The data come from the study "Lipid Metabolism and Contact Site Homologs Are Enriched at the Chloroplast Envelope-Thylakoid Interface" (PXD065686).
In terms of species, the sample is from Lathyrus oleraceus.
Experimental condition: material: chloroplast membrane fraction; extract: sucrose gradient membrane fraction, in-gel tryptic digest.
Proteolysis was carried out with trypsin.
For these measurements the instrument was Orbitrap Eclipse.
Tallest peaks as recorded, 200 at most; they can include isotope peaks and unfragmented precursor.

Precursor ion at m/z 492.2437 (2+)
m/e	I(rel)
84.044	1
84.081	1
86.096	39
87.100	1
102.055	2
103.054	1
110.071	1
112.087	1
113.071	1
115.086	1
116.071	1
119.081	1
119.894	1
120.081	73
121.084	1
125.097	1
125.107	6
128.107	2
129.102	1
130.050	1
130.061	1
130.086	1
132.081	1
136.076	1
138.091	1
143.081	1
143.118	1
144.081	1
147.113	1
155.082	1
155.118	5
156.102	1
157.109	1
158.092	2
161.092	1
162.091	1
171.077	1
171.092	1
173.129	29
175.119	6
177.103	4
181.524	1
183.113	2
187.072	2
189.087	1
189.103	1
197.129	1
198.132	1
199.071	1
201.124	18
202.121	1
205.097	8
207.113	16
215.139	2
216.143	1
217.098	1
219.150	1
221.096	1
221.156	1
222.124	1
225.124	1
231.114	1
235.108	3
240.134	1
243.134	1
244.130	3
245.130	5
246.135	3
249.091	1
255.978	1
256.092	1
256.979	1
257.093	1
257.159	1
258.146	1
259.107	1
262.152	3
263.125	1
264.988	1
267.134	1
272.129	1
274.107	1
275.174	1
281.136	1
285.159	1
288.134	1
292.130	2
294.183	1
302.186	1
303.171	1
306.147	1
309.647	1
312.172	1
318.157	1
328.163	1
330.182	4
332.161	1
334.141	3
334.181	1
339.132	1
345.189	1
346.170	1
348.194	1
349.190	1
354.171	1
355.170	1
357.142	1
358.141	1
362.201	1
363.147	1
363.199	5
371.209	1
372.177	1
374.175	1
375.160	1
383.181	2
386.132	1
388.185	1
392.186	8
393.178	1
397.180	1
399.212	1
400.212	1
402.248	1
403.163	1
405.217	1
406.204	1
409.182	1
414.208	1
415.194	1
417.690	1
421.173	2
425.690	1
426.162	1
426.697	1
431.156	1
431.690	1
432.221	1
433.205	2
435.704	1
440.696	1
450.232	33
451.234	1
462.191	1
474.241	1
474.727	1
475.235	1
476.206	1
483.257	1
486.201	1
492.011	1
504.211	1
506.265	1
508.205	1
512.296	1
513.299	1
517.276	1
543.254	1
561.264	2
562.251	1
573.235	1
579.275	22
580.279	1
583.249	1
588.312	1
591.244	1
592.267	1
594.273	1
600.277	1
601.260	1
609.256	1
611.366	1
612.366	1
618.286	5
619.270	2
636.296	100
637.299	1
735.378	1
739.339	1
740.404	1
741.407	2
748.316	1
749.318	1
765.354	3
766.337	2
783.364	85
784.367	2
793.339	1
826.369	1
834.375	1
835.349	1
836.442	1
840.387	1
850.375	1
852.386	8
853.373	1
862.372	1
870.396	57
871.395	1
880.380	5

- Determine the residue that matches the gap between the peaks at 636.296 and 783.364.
  It works out to 147.068, which fits phenylalanine (F) (residue mass 147.068).

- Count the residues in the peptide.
  The peptide is 9 residues long.

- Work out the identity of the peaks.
  y1 +R = 175.119, y2 +S = 262.152, y3 +T = 363.199, y4 +S = 450.232, y5 +E = 579.275, y6 +G = 636.296, y7 +F = 783.364, y7²⁺ = 392.186, y8 +S = 870.396, y8²⁺ = 435.704, b2 +LS = 201.124, b3 +F = 348.194, b4 +G = 405.217, y1-H2O = 157.109, y1-NH3 = 158.092, y3-H2O = 345.189, y3-NH3 = 346.170, y4-H2O = 432.221, y4-NH3 = 433.205, y5-H2O = 561.264, y5-NH3 = 562.251, y5-H2O²⁺ = 281.136, y6-H2O = 618.286, y6-NH3 = 619.270, y6-H2O²⁺ = 309.647, y7-H2O = 765.354, y7-NH3 = 766.337, y7-H2O²⁺ = 383.181, y8-H2O = 852.386, y8-NH3 = 853.373, y8-H2O²⁺ = 426.697, b2-H2O = 183.113, b3-H2O = 330.182, a2 = 173.129, int. ST-CO = 161.092, int. ST-H2O = 171.077, int. FG-CO = 177.103, int. GE = 187.072, int. ST = 189.087, int. FG = 205.097, int. SF-CO = 207.113, int. SF-H2O = 217.098, int. SF = 235.108, int. SFG = 292.130, int. FGE = 334.141, int. SFGE = 421.173, imm(E-H2O) = 84.044, imm(L/I) = 86.096, imm(E) = 102.055, imm(R-NH3) = 112.087, imm(F) = 120.081, imm(L/I) iso1 = 87.100, imm(F) iso1 = 121.084, y4 iso1 = 451.234, y5 iso1 = 580.279, y6 iso1 = 637.299, y7 iso1 = 784.367, y8 iso1 = 871.395

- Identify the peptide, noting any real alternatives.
  #1 LSFGESTSR (prob. 0.99)
Another precursor seems to contribute: ELEVIHSR, charge 2, m/z 491.77; its peaks: b2 = 243.134, b3 = 372.177, y3 = 399.212, y4 = 512.296, y5 = 611.366, y6 = 740.404